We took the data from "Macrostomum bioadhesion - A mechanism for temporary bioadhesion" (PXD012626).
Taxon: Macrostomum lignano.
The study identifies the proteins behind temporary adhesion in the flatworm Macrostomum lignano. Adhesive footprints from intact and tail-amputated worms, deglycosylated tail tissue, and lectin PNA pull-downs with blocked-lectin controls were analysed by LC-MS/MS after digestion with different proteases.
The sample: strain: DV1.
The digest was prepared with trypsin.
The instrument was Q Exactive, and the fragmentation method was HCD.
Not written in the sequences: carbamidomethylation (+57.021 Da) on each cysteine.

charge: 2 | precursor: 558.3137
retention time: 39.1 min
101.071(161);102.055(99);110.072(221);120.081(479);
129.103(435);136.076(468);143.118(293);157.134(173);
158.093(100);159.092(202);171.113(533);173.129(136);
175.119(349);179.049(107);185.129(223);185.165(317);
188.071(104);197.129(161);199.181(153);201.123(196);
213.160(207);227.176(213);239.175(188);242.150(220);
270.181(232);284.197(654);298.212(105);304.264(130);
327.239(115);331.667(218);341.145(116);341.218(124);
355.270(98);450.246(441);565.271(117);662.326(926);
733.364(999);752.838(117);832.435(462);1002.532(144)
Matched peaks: 101.07 (imm(Q)); 120.08 (imm(F)); 143.12 (a2); 158.09 (y1-NH3); 171.11 (b2); 175.12 (y1); 185.17 (internal-LV-CO); 213.16 (internal-LV); 270.18 (internal-GLV); 284.20 (b3); 331.67 (y5++); 341.15 (internal-PDQ); 341.22 (internal-GLVA); 450.25 (y3); 565.27 (y4); 662.33 (y5); 733.36 (y6); 832.44 (y7); 1002.53 (y9)
ID: LGLVAPDQFR (confidence 99%)
Elemental formula: C51H82N14O14
Calculated mass: 1114.6135 Da
Precursor mass error: -0.6 ppm
Backbone bonds with an ion: 8 of 9
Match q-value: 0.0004
Measured neutral mass: 1114.613 Da